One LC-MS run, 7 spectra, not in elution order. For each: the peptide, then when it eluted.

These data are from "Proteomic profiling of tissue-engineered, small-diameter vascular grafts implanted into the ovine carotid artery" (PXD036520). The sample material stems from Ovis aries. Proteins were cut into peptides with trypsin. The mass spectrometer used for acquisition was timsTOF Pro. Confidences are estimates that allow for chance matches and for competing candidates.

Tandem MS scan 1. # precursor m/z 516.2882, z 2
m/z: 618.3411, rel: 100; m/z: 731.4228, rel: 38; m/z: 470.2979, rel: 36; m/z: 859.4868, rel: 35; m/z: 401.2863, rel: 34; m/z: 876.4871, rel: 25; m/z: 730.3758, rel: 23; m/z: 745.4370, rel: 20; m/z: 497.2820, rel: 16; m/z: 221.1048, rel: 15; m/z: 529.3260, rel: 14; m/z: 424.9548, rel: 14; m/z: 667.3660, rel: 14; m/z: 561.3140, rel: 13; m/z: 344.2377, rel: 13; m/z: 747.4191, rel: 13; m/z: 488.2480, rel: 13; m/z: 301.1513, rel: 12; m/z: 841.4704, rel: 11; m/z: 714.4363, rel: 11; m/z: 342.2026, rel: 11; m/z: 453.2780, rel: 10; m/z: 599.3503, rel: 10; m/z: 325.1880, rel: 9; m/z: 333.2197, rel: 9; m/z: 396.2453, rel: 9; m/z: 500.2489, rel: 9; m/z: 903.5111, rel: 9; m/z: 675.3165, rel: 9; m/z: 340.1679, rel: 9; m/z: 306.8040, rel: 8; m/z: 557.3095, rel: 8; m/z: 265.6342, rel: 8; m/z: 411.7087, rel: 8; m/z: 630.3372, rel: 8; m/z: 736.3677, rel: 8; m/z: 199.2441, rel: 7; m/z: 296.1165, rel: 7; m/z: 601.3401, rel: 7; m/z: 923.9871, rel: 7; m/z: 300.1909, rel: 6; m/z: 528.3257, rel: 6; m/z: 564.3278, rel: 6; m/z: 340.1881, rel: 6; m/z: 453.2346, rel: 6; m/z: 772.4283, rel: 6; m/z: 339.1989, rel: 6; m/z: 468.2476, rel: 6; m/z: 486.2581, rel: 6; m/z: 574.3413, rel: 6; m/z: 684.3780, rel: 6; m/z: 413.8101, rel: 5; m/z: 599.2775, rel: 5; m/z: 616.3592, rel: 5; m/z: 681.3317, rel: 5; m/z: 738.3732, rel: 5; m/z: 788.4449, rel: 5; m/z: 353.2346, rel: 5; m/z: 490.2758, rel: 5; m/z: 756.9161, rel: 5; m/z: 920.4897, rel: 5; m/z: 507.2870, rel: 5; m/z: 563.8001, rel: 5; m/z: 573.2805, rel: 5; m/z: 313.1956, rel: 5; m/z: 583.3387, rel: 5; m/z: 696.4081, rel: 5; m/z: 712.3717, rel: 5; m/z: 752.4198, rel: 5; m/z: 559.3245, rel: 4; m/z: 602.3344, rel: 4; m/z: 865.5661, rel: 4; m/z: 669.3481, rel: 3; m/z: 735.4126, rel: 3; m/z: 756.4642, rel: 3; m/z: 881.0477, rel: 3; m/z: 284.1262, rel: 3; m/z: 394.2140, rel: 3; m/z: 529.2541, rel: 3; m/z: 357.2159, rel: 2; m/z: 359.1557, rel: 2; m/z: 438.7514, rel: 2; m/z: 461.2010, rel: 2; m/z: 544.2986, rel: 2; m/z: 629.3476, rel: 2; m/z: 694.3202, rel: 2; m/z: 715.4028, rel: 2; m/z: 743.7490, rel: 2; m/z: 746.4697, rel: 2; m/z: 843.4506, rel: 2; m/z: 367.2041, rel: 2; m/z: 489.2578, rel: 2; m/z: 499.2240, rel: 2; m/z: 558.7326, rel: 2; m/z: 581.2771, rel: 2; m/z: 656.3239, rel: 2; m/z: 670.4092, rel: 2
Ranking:
  TAQIGC(cam)LLR | confident
Identified fragments:
401.2863,y(3)
561.3140,y(4)
618.3411,y(5)
731.4228,y(6)
859.4868,y(7)
301.1513,b(3)
544.2986,y(4)-NH3
284.1262,b(3)-NH3
507.2870,precursor-H2O(2+)
Retention time: 23.7 min

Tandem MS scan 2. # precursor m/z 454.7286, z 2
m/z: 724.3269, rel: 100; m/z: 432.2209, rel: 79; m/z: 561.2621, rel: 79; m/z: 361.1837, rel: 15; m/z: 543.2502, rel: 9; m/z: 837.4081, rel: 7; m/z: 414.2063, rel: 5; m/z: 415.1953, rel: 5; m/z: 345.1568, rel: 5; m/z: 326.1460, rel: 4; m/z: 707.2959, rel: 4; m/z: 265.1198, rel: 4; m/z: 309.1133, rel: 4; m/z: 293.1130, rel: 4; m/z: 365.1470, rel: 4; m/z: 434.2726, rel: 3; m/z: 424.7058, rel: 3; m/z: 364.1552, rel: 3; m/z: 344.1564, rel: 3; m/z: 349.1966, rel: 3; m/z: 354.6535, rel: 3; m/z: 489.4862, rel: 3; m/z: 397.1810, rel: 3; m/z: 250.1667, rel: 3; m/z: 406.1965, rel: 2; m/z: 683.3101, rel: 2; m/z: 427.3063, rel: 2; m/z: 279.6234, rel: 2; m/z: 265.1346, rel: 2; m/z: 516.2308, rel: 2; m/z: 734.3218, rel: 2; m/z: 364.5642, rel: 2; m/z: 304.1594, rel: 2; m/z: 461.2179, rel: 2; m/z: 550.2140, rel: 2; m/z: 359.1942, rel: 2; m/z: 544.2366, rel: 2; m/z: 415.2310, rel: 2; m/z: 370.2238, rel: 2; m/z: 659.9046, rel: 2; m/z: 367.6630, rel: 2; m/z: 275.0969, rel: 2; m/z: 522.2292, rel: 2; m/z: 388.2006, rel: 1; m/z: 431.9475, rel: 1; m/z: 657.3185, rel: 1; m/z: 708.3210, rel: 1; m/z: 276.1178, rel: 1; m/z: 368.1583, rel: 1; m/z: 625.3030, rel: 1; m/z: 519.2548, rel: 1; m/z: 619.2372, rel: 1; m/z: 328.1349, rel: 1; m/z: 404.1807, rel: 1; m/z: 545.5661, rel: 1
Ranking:
  ALYEAGER | confident
Identified fragments:
304.1594,y(2)
361.1837,y(3)
432.2209,y(4)
561.2621,y(5)
724.3269,y(6)
837.4081,y(7)
734.3218,b(7)
344.1564,y(3)-NH3
414.2063,y(4)-H2O
415.1953,y(4)-NH3
543.2502,y(5)-H2O
544.2366,y(5)-NH3
707.2959,y(6)-NH3
265.1198,int YE-CO
293.1130,int YE
406.1965,int LYE
Retention time: 9.4 min

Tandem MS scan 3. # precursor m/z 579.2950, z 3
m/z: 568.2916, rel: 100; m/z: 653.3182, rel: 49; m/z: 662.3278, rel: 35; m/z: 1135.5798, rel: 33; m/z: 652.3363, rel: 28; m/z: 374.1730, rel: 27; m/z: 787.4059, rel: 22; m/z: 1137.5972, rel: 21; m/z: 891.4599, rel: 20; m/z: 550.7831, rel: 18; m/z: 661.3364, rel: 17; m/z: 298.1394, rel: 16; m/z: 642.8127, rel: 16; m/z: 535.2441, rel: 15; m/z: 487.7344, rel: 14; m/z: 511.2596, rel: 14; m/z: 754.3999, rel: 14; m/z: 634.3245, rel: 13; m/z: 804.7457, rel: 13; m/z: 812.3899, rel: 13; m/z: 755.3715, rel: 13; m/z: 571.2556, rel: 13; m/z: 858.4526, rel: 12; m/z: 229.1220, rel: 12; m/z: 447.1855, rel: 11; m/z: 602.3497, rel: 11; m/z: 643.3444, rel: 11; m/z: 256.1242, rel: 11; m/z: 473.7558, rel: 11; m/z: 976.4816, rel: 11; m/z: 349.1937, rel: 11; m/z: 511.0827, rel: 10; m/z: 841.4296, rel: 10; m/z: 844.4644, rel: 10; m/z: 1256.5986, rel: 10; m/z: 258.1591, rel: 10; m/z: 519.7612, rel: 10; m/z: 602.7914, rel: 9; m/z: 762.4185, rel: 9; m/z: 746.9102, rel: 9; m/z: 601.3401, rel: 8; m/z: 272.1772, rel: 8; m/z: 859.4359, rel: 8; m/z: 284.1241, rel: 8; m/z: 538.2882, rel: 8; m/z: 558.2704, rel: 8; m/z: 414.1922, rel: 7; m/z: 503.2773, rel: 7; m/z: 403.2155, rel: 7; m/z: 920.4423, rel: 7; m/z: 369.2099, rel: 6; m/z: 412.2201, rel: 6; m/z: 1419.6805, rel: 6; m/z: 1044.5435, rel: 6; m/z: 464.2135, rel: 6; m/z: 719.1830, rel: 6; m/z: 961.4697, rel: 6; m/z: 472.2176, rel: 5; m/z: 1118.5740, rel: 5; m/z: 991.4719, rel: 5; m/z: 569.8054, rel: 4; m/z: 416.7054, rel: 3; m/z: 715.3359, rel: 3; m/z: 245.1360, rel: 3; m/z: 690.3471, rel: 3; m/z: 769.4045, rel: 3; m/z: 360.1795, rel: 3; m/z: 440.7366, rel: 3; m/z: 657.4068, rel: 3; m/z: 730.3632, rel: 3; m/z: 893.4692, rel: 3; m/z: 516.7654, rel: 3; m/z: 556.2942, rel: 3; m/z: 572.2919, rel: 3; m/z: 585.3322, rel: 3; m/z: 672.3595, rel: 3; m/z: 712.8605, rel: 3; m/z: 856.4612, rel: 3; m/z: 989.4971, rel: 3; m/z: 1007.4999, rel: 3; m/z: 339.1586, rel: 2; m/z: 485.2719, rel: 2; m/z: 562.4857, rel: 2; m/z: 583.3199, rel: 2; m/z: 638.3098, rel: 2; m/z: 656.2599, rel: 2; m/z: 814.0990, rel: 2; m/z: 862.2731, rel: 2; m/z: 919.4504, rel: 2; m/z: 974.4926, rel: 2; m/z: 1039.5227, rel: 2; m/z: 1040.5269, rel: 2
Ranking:
  IDSVWPFEKVADAMK | confident
Identified fragments:
349.1937,y(3)
464.2135,y(4)
535.2441,y(5)
634.3245,y(6)
762.4185,y(7)
891.4599,y(8)
519.7612,y(9)(2+)
1135.5798,y(10)
568.2916,y(10)(2+)
661.3364,y(11)(2+)
229.1220,b(2)
447.1855,y(4)-NH3
511.2596,y(9)-NH3(2+)
1118.5740,y(10)-NH3
652.3363,y(11)-H2O(2+)
298.1394,b(3)-H2O
374.1730,int PFE
Retention time: 43.1 min

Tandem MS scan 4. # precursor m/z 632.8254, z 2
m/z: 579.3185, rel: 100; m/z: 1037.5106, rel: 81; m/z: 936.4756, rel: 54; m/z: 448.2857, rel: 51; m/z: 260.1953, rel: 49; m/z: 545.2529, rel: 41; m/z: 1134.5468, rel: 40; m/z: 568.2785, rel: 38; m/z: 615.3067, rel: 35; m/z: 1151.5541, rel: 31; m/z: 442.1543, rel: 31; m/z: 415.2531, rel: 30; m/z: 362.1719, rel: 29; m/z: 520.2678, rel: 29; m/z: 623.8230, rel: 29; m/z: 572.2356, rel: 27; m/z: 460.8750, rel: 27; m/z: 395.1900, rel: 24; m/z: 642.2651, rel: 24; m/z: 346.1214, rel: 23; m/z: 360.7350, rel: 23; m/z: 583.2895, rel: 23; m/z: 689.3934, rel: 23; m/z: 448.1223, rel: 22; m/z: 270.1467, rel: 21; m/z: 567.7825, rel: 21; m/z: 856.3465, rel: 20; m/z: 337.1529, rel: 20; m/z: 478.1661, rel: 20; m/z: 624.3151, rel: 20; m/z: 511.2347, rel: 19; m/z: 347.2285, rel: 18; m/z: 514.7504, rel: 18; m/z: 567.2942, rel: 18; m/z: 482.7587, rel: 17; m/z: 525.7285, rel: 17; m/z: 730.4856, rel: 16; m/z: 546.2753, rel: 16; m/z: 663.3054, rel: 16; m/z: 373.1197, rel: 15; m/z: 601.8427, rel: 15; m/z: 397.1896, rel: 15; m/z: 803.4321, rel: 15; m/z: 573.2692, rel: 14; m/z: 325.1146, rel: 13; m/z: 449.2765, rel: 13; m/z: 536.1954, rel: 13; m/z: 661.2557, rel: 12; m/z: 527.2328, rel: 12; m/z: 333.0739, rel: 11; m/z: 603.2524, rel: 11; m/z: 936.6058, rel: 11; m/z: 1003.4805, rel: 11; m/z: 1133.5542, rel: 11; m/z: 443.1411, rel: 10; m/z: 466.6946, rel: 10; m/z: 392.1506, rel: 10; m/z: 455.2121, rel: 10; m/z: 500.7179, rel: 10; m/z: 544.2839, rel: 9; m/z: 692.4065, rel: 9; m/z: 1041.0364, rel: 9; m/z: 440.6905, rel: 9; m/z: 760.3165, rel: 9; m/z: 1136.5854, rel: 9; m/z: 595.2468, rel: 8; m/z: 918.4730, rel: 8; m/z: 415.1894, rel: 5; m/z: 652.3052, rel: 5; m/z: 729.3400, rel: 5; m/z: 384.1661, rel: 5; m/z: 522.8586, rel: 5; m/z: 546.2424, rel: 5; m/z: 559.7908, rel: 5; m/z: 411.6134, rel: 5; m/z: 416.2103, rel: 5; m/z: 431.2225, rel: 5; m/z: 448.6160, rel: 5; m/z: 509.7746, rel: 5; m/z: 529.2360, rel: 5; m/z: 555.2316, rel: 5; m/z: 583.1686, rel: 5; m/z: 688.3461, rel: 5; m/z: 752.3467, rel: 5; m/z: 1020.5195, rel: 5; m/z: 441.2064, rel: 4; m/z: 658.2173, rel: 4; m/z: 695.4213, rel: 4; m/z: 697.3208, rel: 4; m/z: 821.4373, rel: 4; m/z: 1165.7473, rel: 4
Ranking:
  INTDEIMTSLK | confident
Identified fragments:
260.1953,y(2)
347.2285,y(3)
579.3185,y(5)
692.4065,y(6)
821.4373,y(7)
936.4756,y(8)
1037.5106,y(9)
1151.5541,y(10)
803.4321,y(7)-H2O
918.4730,y(8)-H2O
1133.5542,y(10)-H2O
1134.5468,y(10)-NH3
555.2316,b(5)-H2O
623.8230,precursor-H2O(2+)
624.3151,precursor-NH3(2+)
346.1214,int TDE
Retention time: 30.7 min

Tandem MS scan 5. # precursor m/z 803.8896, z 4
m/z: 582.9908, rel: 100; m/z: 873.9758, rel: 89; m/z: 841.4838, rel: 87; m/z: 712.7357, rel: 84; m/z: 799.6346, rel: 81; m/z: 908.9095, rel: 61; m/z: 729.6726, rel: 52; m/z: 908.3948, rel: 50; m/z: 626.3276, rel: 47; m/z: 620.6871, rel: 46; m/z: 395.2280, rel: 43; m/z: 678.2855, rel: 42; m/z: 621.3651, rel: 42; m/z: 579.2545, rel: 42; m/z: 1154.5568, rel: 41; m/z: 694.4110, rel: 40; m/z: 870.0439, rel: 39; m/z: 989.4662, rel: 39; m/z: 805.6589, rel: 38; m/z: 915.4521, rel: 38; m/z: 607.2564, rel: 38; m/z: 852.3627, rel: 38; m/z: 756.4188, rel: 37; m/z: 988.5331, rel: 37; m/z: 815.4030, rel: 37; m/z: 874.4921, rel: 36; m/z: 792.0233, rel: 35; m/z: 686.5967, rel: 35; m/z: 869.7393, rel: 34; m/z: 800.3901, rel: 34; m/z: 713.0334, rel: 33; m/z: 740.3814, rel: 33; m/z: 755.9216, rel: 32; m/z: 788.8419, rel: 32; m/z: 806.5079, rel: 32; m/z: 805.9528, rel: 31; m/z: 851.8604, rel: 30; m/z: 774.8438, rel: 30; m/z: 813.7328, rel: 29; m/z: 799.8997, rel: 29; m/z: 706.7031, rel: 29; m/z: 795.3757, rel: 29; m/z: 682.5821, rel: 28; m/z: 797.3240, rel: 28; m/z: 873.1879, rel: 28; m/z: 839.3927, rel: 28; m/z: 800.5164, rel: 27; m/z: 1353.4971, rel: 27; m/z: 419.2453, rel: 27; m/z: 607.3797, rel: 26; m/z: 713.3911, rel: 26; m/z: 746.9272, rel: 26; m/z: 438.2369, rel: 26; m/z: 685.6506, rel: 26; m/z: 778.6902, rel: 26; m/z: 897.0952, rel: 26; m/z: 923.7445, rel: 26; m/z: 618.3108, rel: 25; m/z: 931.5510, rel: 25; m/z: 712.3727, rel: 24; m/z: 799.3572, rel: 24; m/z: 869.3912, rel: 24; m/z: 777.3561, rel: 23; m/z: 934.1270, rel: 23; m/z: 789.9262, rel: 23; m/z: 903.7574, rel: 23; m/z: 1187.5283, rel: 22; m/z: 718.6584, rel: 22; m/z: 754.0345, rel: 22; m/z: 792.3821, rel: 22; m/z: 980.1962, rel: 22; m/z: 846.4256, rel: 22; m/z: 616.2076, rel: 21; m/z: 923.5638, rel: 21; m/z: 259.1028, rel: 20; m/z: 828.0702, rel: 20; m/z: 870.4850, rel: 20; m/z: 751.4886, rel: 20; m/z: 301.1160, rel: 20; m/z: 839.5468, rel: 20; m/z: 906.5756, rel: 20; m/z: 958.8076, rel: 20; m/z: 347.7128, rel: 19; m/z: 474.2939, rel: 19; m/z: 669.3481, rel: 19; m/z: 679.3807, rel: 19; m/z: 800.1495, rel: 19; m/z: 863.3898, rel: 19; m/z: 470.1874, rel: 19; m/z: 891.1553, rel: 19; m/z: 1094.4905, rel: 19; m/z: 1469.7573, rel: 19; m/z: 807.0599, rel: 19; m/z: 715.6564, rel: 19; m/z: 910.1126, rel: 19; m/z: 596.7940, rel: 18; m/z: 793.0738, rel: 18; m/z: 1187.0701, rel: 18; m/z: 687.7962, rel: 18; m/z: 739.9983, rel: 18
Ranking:
  (pyro)-QQTEHAVEGDC(cam)DIHVLKQDGQFSVLFTK | confident
Identified fragments:
395.2280,y(3)
607.3797,y(5)
694.4110,y(6)
347.7128,y(6)(2+)
841.4838,y(7)
755.9216,y(13)(2+)
873.9758,y(15)(2+)
582.9908,y(15)(3+)
620.6871,y(16)(3+)
712.3727,y(18)(3+)
470.1874,b(4)
607.2564,b(5)
678.2855,b(6)
777.3561,b(7)
1353.4971,b(12)
851.8604,b(15)(2+)
908.3948,b(16)(2+)
729.6726,b(19)(3+)
869.3912,b(23)(3+)
626.3276,y(11)-H2O(2+)
579.2545,a(5)
799.6346,precursor-NH3(4+)
301.1160,int QDG
756.4188,y(13)(2+) iso1
852.3627,b(15)(2+) iso1
Retention time: 37.5 min

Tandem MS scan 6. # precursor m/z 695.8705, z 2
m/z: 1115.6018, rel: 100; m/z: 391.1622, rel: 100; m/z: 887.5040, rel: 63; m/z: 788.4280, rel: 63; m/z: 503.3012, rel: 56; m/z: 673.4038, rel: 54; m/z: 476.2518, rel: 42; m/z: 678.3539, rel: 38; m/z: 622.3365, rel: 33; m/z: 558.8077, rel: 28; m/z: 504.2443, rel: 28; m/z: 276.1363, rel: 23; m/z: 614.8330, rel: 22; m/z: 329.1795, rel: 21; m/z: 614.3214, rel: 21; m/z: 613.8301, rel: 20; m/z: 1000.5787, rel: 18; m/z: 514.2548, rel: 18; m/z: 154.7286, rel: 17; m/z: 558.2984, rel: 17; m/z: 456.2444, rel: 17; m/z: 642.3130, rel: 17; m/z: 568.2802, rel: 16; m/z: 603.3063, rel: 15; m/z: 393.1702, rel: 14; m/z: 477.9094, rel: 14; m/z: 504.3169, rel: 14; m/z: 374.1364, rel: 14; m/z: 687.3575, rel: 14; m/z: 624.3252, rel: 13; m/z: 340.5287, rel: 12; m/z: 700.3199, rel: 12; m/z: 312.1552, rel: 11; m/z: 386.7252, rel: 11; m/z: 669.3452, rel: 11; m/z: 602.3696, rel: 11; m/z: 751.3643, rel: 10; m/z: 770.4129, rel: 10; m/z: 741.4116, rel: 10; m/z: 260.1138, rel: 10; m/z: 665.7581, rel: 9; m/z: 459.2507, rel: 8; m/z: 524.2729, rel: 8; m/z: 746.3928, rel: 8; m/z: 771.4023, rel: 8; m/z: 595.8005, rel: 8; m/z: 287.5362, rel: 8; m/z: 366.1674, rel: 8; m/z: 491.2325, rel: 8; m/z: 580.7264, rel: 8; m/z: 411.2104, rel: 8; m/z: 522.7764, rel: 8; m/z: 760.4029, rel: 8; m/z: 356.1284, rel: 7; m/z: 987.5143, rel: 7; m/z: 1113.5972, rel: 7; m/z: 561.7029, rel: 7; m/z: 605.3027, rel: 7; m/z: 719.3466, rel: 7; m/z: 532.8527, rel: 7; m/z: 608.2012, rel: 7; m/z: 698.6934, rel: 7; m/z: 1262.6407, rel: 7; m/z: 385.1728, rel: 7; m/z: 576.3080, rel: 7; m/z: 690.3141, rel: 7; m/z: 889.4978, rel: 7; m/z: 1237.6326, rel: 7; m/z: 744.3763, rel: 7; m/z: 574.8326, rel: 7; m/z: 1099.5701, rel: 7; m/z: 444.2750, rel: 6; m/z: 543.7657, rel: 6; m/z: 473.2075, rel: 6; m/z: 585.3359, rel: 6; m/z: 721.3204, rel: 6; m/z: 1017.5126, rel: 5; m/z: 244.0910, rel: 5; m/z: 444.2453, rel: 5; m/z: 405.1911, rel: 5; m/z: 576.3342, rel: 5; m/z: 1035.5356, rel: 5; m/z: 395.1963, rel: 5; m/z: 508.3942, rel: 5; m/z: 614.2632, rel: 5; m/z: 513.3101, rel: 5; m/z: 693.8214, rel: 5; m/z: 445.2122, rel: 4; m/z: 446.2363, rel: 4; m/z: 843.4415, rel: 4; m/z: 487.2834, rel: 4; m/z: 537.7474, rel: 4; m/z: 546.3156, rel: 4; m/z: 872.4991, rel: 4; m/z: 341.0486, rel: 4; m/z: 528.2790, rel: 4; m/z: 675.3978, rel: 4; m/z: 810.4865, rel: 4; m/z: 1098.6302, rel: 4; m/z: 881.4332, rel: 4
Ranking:
  FQDLVDAVRAEK | confident
Identified fragments:
503.3012,y(4)
602.3696,y(5)
673.4038,y(6)
788.4280,y(7)
887.5040,y(8)
444.2453,y(8)(2+)
1000.5787,y(9)
622.3365,y(11)(2+)
276.1363,b(2)
391.1622,b(3)
504.2443,b(4)
603.3063,b(5)
522.7764,b(9)(2+)
1115.6018,b(10)
558.2984,b(10)(2+)
329.1795,y(3)-H2O
585.3359,y(5)-NH3
770.4129,y(7)-H2O
771.4023,y(7)-NH3
613.8301,y(11)-NH3(2+)
374.1364,b(3)-NH3
700.3199,b(6)-H2O
514.2548,b(9)-NH3(2+)
476.2518,a(4)
687.3575,precursor-NH3(2+)
244.0910,int QD
456.2444,int QDLV
Retention time: 25.0 min

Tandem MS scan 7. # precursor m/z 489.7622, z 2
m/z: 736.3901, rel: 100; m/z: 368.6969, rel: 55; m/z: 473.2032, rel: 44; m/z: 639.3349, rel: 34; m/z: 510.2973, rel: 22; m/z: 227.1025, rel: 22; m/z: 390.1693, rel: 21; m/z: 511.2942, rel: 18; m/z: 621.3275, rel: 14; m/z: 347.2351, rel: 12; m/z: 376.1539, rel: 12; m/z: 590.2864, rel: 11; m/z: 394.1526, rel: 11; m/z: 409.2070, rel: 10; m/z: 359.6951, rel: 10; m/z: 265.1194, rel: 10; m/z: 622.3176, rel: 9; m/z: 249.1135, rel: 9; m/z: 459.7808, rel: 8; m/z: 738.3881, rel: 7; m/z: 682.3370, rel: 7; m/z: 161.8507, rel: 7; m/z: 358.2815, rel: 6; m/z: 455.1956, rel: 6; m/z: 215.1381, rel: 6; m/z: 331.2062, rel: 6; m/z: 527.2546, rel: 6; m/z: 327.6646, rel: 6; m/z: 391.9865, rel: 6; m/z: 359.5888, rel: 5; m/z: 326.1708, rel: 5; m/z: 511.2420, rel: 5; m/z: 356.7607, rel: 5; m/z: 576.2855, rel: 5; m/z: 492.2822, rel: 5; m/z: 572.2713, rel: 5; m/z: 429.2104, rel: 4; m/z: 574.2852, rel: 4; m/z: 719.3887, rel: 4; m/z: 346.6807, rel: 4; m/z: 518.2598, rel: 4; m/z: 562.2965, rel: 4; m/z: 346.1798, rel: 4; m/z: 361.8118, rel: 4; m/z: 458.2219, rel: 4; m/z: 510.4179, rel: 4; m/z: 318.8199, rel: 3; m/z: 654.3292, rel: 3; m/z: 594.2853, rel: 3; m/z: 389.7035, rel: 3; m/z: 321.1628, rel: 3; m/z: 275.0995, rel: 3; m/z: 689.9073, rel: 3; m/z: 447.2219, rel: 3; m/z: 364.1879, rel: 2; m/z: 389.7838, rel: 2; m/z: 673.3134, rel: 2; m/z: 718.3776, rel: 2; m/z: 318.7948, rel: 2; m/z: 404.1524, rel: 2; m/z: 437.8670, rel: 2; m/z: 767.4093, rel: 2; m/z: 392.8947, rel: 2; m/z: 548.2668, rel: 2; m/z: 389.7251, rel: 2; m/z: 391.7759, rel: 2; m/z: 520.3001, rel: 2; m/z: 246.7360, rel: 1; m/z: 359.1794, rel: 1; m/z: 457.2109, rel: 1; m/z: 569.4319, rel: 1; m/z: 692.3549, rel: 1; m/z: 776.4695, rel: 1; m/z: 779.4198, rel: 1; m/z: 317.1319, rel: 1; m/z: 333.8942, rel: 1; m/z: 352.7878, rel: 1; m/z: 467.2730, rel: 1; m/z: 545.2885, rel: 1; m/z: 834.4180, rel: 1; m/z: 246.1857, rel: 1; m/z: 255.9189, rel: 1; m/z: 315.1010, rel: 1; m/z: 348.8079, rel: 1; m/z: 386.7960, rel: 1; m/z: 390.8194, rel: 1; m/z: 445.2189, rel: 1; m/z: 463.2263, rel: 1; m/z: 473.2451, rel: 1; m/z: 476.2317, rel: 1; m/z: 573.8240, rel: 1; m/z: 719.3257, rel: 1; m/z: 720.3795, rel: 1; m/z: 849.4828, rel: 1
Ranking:
  ELPEYTVK | confident
Identified fragments:
246.1857,y(2)
347.2351,y(3)
510.2973,y(4)
639.3349,y(5)
736.3901,y(6)
368.6969,y(6)(2+)
849.4828,y(7)
492.2822,y(4)-H2O
621.3275,y(5)-H2O
622.3176,y(5)-NH3
718.3776,y(6)-H2O
359.6951,y(6)-H2O(2+)
215.1381,a(2)
227.1025,int PE
265.1194,int YT
346.1798,int YTV-H2O
364.1879,int YTV
390.1693,int PEY
590.2864,int PEYTV
Retention time: 16.8 min